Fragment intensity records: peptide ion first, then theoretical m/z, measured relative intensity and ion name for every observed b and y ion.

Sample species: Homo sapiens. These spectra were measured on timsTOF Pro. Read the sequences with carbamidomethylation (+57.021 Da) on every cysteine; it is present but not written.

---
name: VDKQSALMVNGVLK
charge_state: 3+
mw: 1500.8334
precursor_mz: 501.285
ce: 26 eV
moz: [629.325, 530.330, 629.398, 558.288, 742.409, 873.450, 760.439]
rel_int: [100, 82, 76, 47, 44, 43, 15]
assignment: ["b6", "y5", "y6", "b5", "b7", "b8", "y7"]

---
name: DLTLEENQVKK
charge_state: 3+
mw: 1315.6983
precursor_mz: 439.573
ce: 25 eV
moz: [374.276, 585.804, 275.208, 494.277, 616.378, 544.801, 943.437, 502.335, 987.547, 745.420, 874.463, 1088.595]
rel_int: [100, 66, 65, 59, 59, 57, 47, 45, 44, 35, 35, 34]
assignment: ["y3", "b10 2+", "y2", "y8 2+", "y5", "y9 2+", "b8", "y4", "y8", "y6", "y7", "y9"]

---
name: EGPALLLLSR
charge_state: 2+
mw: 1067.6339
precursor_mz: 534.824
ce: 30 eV
moz: [601.403, 488.319, 714.487, 375.235, 785.524, 581.329, 694.413, 882.577, 284.124, 939.599, 355.161, 468.245, 262.151]
rel_int: [100, 80, 32, 32, 29, 21, 14, 13, 11, 11, 10, 10, 10]
assignment: ["y5", "y4", "y6", "y3", "y7", "b6", "b7", "y8", "b3", "y9", "b4", "b5", "y2"]

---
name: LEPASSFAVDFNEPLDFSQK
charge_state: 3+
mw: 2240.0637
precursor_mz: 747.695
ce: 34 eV
moz: [803.393, 834.436, 362.203, 340.187, 737.383, 509.272, 624.299, 902.462]
rel_int: [100, 86, 81, 79, 65, 60, 57, 45]
assignment: ["b8", "y7", "y3", "b3", "y6", "y4", "y5", "b9"]

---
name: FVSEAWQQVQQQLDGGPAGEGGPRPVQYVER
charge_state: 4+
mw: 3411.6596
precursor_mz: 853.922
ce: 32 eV
moz: [920.950, 834.926, 977.492, 600.828, 976.452, 757.889, 863.437, 722.371, 1105.551, 806.416, 1041.522, 720.335, 534.256, 463.219, 1347.173, 694.352, 848.394, 629.339, 1169.580, 1203.579, 890.473, 1075.521]
rel_int: [100, 54, 38, 33, 31, 28, 28, 27, 26, 24, 22, 22, 19, 19, 16, 16, 14, 13, 9, 7, 6, 6]
assignment: ["y18 2+", "y16 2+", "y19 2+", "y10 2+", "b8", "y14 2+", "y17 2+", "y13 2+", "y21 2+", "y15 2+", "y20 2+", "b6", "b5", "b4", "y25 2+", "y5", "b7", "y11 2+", "y22 2+", "b10", "y7", "b9"]

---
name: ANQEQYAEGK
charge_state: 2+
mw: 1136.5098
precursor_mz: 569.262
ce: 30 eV
moz: [695.336, 443.188, 824.378, 314.146, 404.214, 952.437, 333.177, 567.277, 571.247, 934.390]
rel_int: [100, 65, 58, 46, 44, 44, 33, 28, 27, 26]
assignment: ["y6", "b4", "y7", "b3", "y4", "y8", "y3", "y5", "b5", "b8"]